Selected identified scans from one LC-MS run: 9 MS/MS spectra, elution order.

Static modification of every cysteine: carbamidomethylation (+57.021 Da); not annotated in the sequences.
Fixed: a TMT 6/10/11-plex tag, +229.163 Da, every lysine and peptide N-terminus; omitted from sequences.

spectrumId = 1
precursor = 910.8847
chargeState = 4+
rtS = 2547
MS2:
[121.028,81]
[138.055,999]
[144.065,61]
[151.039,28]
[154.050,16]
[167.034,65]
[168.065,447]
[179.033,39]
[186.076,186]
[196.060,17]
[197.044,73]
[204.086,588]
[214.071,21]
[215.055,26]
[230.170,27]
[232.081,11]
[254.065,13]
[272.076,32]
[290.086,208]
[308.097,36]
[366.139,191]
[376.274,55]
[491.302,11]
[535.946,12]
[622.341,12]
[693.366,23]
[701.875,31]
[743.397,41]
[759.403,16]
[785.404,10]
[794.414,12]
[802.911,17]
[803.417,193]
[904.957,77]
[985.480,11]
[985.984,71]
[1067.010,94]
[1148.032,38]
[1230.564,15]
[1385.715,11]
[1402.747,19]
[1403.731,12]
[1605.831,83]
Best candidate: N[Glycan:HexNAc4Hex5NeuGc2]ATQHMDK selected as M+1
Match confidence: 90%
Ion assignments:
138.055: HexNAc fragment oxonium
144.065: HexNAc fragment oxonium
168.065: HexNAc-2H2O oxonium
186.076: HexNAc-H2O oxonium
204.086: HexNAc oxonium
230.170: cleaved tag
290.086: NeuGc-H2O oxonium
308.097: NeuGc oxonium
366.139: HexHexNAc oxonium
376.274: y1
491.302: y2
535.946: Y1^3
622.341: y3
701.875: Y0^2
759.403: y4
803.417: Y1^2
904.957: Y2^2
985.984: Y3^2
1067.010: Y4^2
1148.032: Y5^2
1402.747: Y0
1605.831: Y1

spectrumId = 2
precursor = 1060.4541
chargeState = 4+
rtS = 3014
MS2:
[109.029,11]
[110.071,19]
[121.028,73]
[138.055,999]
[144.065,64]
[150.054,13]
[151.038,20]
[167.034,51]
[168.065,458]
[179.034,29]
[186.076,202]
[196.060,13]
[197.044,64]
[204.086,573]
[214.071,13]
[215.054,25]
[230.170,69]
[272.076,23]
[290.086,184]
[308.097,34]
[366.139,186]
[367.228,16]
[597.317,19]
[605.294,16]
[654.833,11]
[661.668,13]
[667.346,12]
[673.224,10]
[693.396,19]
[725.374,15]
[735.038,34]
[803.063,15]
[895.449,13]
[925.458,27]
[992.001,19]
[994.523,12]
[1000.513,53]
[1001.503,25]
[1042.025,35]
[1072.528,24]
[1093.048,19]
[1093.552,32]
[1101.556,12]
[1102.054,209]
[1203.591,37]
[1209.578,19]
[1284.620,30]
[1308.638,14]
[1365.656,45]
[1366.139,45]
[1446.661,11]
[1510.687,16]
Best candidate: HTEQAEFHVSDN[Glycan:HexNAc4Hex5NeuGc2]K selected as M+2
Match confidence: 90%
Ion assignments:
110.071: imm H
138.055: HexNAc fragment oxonium
144.065: HexNAc fragment oxonium
168.065: HexNAc-2H2O oxonium
186.076: HexNAc-H2O oxonium
204.086: HexNAc oxonium
230.170: cleaved tag
290.086: NeuGc-H2O oxonium
308.097: NeuGc oxonium
366.139: HexHexNAc oxonium
367.228: b1
597.317: b3
605.294: b8^2
654.833: b9^2
667.346: Y0^3
725.374: b4
735.038: Y1^3
925.458: b6
1000.513: Y0^2
1072.528: b7
1102.054: Y1^2
1203.591: Y2^2
1209.578: b8
1284.620: Y3^2
1308.638: b9
1365.656: Y4^2
1446.661: Y5^2
1510.687: b11

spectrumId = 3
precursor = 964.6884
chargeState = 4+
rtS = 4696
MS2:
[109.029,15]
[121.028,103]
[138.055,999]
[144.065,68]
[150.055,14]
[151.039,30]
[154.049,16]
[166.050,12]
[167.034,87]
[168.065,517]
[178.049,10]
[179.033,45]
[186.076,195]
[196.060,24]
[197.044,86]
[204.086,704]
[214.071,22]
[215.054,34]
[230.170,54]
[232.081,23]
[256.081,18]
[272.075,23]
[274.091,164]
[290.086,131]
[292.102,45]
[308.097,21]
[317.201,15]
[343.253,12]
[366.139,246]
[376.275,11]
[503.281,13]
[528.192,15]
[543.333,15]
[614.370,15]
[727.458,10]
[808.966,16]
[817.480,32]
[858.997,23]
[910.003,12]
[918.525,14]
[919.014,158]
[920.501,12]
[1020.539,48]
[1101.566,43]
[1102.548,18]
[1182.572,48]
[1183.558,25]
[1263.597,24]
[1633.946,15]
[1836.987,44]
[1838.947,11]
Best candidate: LAEALTTSQN[Glycan:HexNAc4Hex5NeuAc1NeuGc1]K selected as M+1
Match confidence: 90%
Ion assignments:
138.055: HexNAc fragment oxonium
144.065: HexNAc fragment oxonium
168.065: HexNAc-2H2O oxonium
186.076: HexNAc-H2O oxonium
204.086: HexNAc oxonium
230.170: cleaved tag
274.091: NeuAc-H2O oxonium
290.086: NeuGc-H2O oxonium
292.102: NeuAc oxonium
308.097: NeuGc oxonium
343.253: b1
366.139: HexHexNAc oxonium
376.275: y1
528.192: Hex2HexNAc oxonium
543.333: b3
614.370: b4
727.458: b5
817.480: Y0^2
919.014: Y1^2
1633.946: Y0

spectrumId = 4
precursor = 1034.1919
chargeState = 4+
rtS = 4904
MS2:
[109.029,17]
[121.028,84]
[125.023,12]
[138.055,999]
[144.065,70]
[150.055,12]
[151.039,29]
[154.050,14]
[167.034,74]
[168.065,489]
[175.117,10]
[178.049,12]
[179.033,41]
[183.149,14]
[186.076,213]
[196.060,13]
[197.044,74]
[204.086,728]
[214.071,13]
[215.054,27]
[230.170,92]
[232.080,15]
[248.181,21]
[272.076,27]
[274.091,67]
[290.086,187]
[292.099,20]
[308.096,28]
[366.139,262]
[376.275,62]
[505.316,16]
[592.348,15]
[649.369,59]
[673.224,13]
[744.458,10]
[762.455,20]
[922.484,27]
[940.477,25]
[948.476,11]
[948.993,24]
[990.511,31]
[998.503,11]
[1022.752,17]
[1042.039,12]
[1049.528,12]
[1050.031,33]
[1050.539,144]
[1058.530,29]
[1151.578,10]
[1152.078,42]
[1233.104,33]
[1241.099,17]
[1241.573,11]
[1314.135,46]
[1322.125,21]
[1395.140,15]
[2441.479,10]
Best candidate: NSSLCALCIGSEK carrying about 2237 Da of N-glycan of unsettled composition
Match confidence: 90%
Ion assignments:
138.055: HexNAc fragment oxonium
144.065: HexNAc fragment oxonium
168.065: HexNAc-2H2O oxonium
186.076: HexNAc-H2O oxonium
204.086: HexNAc oxonium
230.170: cleaved tag
290.086: NeuGc-H2O oxonium
308.096: NeuGc oxonium
366.139: HexHexNAc oxonium
376.275: y1
505.316: y2
592.348: y3
649.369: y4
762.455: y5
922.484: y6
948.993: Y0^2
1050.539: Y1^2
1152.078: Y2^2
1233.104: Y3^2
1314.135: Y4^2

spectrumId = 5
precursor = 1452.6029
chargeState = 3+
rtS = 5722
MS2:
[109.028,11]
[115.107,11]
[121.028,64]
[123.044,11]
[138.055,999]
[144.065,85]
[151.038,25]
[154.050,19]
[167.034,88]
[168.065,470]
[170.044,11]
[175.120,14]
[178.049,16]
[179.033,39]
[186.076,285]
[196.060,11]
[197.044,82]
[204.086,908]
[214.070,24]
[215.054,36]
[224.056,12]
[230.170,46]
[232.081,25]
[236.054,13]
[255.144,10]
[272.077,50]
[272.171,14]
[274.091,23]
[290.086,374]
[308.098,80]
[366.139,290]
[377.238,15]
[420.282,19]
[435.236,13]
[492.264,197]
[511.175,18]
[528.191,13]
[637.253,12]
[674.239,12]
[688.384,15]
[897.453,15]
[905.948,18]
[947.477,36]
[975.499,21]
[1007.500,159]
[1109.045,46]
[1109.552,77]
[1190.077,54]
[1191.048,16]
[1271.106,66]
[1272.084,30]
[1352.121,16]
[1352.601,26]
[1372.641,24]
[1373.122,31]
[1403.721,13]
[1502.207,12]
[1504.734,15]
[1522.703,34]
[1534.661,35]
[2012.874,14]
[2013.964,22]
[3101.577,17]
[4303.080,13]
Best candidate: FDPVTGEVN[Glycan:HexNAc4Hex5NeuGc3]STYPR selected as M+1
Match confidence: 90%
Ion assignments:
138.055: HexNAc fragment oxonium
144.065: HexNAc fragment oxonium
168.065: HexNAc-2H2O oxonium
175.120: y1
186.076: HexNAc-H2O oxonium
204.086: HexNAc oxonium
230.170: cleaved tag
255.144: y2-NH3
272.171: y2
290.086: NeuGc-H2O oxonium
308.098: NeuGc oxonium
366.139: HexHexNAc oxonium
377.238: b1
435.236: y3
492.264: b2
528.191: Hex2HexNAc oxonium
688.384: b4
975.499: b7
1007.500: Y1^2
1109.045: Y2^2
1109.552: Y2^2 isotope
1352.121: Y5^2

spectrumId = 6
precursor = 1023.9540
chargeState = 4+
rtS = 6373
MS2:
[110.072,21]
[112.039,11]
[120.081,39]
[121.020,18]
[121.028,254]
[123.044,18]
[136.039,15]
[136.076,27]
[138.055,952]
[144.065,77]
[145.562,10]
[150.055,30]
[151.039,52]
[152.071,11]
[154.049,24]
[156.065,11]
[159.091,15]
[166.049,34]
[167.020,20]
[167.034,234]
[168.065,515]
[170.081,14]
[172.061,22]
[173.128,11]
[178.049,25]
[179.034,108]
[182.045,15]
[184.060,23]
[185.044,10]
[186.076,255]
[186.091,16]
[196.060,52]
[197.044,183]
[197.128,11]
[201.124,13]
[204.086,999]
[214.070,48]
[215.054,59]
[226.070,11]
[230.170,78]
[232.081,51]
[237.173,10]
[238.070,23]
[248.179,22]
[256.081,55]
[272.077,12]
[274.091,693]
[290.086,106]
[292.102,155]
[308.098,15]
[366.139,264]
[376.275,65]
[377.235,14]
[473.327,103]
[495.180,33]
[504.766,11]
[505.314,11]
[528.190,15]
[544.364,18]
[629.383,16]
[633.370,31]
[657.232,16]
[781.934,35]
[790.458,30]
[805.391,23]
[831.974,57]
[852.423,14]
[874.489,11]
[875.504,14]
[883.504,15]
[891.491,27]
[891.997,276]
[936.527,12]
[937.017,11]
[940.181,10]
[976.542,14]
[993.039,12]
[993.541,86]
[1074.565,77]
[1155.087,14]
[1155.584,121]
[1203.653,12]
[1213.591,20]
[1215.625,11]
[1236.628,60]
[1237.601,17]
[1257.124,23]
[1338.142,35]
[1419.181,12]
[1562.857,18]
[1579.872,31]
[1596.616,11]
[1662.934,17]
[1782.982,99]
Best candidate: FN[Glycan:HexNAc4Hex5NeuAc2NeuGc1]LTEIQEK selected as M+1
Match confidence: 90%
Ion assignments:
120.081: imm F
138.055: HexNAc fragment oxonium
144.065: HexNAc fragment oxonium
168.065: HexNAc-2H2O oxonium
186.076: HexNAc-H2O oxonium
204.086: HexNAc oxonium
230.170: cleaved tag
274.091: NeuAc-H2O oxonium
290.086: NeuGc-H2O oxonium
292.102: NeuAc oxonium
308.098: NeuGc oxonium
366.139: HexHexNAc oxonium
376.275: y1
377.235: b1
505.314: y2
528.190: Hex2HexNAc oxonium
633.370: y3
657.232: HexHexNAcNeuAc oxonium
790.458: Y0^2
875.504: y5
891.997: Y1^2
976.542: y6
993.541: Y2^2
1074.565: Y3^2
1155.584: Y4^2
1782.982: Y1

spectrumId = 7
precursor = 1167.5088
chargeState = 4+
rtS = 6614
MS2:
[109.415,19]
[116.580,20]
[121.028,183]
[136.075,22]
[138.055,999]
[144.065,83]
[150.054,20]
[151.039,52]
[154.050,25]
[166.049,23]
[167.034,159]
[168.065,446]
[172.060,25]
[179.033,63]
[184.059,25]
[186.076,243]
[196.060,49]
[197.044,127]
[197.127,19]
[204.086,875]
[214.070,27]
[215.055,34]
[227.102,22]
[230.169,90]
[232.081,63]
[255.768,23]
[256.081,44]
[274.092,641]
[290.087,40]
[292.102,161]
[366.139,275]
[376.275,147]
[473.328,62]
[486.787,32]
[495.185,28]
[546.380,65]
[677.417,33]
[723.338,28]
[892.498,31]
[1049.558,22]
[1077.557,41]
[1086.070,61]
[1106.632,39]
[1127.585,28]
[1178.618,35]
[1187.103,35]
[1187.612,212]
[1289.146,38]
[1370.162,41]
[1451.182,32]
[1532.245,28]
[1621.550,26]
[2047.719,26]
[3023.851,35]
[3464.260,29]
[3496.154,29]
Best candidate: SNYELN[Glycan:HexNAc4Hex5NeuAc3]DTLSQMGIK
Match confidence: 90%
Ion assignments:
136.075: imm Y
138.055: HexNAc fragment oxonium
144.065: HexNAc fragment oxonium
168.065: HexNAc-2H2O oxonium
186.076: HexNAc-H2O oxonium
204.086: HexNAc oxonium
230.169: cleaved tag
274.092: NeuAc-H2O oxonium
292.102: NeuAc oxonium
366.139: HexHexNAc oxonium
376.275: y1
546.380: y3
677.417: y4
723.338: b4
892.498: y6
1086.070: Y0^2
1106.632: y8
1187.612: Y1^2
1289.146: Y2^2
1370.162: Y3^2
1451.182: Y4^2
1532.245: Y5^2

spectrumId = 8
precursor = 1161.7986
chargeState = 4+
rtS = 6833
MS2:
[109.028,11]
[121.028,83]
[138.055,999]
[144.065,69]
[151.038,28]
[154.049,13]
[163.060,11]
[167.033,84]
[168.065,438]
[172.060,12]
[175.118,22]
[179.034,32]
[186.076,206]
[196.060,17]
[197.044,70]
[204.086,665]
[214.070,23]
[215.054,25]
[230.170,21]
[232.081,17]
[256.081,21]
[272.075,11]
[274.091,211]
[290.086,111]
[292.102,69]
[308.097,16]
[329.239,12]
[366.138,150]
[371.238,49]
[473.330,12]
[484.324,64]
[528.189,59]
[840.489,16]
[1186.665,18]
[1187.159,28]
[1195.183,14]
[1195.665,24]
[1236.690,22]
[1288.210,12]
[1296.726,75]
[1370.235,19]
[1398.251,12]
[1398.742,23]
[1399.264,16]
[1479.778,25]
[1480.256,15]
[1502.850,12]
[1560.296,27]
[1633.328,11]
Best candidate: VTNETLTLTFTVLQDIPVR, glycosylated (about 2254 Da of glycan, composition uncertain), taking the precursor as the M+1 isotope peak
Match confidence: 90%
Ion assignments:
138.055: HexNAc fragment oxonium
144.065: HexNAc fragment oxonium
168.065: HexNAc-2H2O oxonium
175.118: y1
186.076: HexNAc-H2O oxonium
204.086: HexNAc oxonium
230.170: cleaved tag
290.086: NeuGc-H2O oxonium
308.097: NeuGc oxonium
329.239: b1
366.138: HexHexNAc oxonium
371.238: y3
484.324: y4
528.189: Hex2HexNAc oxonium
840.489: y7
1195.183: Y0^2
1398.251: Y2^2
1398.742: Y2^2 isotope
1502.850: y13
1560.296: Y4^2

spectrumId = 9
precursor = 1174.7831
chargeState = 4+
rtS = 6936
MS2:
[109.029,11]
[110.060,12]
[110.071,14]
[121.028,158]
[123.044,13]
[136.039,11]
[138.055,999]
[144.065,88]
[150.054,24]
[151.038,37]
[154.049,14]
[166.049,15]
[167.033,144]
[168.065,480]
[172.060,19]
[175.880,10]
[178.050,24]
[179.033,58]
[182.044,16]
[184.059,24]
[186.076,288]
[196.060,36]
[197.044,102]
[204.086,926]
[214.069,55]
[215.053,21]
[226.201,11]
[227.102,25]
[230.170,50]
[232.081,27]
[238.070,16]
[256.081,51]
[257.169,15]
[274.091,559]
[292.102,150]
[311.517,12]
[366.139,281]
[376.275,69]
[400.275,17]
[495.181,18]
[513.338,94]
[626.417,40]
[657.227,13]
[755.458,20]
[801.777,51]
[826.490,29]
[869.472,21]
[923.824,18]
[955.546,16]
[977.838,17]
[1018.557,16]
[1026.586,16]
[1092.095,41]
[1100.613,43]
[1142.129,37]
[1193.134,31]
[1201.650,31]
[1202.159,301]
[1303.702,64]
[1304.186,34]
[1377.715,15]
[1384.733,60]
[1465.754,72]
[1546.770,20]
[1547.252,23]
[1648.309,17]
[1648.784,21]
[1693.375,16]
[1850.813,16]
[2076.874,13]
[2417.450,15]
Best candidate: GLGFN[Glycan:HexNAc4Hex5NeuAc3]LTELAEAEIHK
Match confidence: 90%
Ion assignments:
110.071: imm H
138.055: HexNAc fragment oxonium
144.065: HexNAc fragment oxonium
168.065: HexNAc-2H2O oxonium
186.076: HexNAc-H2O oxonium
204.086: HexNAc oxonium
230.170: cleaved tag
257.169: y2^2
274.091: NeuAc-H2O oxonium
292.102: NeuAc oxonium
366.139: HexHexNAc oxonium
376.275: y1
400.275: b2
513.338: y2
626.417: y3
657.227: HexHexNAcNeuAc oxonium
755.458: y4
801.777: Y1^3
826.490: y5
869.472: Y2^3
955.546: y6
1026.586: y7
1100.613: Y0^2
1202.159: Y1^2
1303.702: Y2^2
1384.733: Y3^2
1465.754: Y4^2
1546.770: Y5^2

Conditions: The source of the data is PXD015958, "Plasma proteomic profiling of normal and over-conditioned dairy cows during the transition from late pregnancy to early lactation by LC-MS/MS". Source organism: Bos taurus. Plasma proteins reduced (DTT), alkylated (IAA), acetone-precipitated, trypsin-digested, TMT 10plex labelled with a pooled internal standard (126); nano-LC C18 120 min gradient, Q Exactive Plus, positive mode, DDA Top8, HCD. Experimental condition: strain: Holstein; material: blood plasma. Cleavage enzyme: trypsin. The data come from Q Exactive Plus.